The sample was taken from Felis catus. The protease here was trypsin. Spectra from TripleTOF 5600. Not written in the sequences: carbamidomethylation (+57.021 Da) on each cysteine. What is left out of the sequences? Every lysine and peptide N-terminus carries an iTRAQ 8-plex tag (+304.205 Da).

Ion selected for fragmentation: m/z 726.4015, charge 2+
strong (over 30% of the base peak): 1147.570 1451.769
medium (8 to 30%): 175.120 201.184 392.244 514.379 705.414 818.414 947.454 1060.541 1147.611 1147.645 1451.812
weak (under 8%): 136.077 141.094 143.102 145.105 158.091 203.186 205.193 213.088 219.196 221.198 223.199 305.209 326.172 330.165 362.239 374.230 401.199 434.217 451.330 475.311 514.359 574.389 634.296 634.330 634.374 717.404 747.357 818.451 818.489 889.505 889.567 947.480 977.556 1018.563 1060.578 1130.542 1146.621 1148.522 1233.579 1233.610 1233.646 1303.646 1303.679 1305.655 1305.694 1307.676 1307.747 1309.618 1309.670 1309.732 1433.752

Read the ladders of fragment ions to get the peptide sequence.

The precursor sits at m/z 726.4015 with charge 2+, so the neutral mass is 1450.788 Da.

y ions in order from the C-terminus, measured from water plus a proton (19.018):
y1 175.120: +156.102 = R
y3 434.217: +259.097 = perhaps C(+57.02) + V, or M + Q (order unknown)
y5 634.296: +200.079 = perhaps A + E (order unknown)
y7 818.414: +184.118 = perhaps A + L/I (order unknown)
y8 947.454: +129.040 = E
y9 1060.541: +113.087 = L/I
Subtract the last y ion from the whole peptide (MH+): 391.25 = S with the terminal +304.21

b ladder, starting at 1.007 for a proton, read from the N-terminus:
b1 392.244: +391.237 = S with the terminal +304.21
b3 634.374: +242.130 = perhaps E + L/I (order unknown)
b4 705.414: +71.040 = A
b5 818.489: +113.075 = L/I
b7 1018.563: +200.074 = perhaps A + E (order unknown)
b8 1146.621: +128.058 = Q
From the last b ion to the whole peptide (MH+, less water): 287.16 = a gap (residues unknown)

Between the cleavages of b 1146.621 and y 175.120, by the precursor mass: 131.06 = M

These singly charged ions give only part of the sequence: SLEAL[gap 200.074]QMR. Each L may be isoleucine.

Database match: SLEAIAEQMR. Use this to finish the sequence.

200.074 = AE (calculated 200.080)
The peptide's calculated mass is 1450.776 Da.

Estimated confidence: near certain, 99%
Peaks accounted for: 1451.769 prec; 818.414 y7; 175.120 y1; 1060.541 y9; 392.244 b1; 705.414 b4; 947.454 y8; 818.489 b5; 434.217 y3; 634.374 b3; 634.296 y5; 305.209 tag ion; 158.091 y1-NH3; 1018.563 b7; 717.404 prec-H2O++; 1146.621 b8; 401.199 y7-NH3++